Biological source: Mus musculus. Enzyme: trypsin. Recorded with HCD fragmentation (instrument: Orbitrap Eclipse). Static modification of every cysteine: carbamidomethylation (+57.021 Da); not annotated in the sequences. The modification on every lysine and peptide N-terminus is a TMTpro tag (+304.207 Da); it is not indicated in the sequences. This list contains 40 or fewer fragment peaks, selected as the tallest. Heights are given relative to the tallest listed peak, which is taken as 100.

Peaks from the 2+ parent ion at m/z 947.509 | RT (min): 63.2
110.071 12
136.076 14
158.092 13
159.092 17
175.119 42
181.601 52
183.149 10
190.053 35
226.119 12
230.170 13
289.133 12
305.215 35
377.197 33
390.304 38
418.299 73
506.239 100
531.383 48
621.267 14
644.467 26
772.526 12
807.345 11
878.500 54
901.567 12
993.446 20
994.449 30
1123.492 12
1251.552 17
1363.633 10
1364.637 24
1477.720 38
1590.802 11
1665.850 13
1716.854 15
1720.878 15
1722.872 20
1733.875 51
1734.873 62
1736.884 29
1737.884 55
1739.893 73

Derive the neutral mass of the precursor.
(m/z − 1.00728) × 2 = 1893.003 Da.

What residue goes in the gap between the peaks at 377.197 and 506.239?
The observed gap, 129.042, agrees with the residue mass of glutamate (E), 129.043.

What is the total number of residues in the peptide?
Number of residues: 13.

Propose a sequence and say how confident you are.
LLIQESVWDEAMR
P(correct): 99%
Could also be: none in contention

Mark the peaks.
y1-NH3 158.092
W immonium 159.092
y1 175.119
y2-NH3 289.133
intact tag 305.215
y3 377.197
a1 390.304
b1 418.299
y4 506.239
b2 531.383
y5 621.267
b3 644.467
b4 772.526
y6 807.345
b5 901.567
y8 993.446
y11 1363.633

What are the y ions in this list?
y1, y3, y4, y5, y6, y8 and y11.

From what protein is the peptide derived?
Aldehyde dehydrogenase family 16 member A1 (Aldh16a1, Q571I9), residues 309 to 321.

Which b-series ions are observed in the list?
b1, b2, b3, b4 and b5.

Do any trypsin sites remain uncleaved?
Count: 0.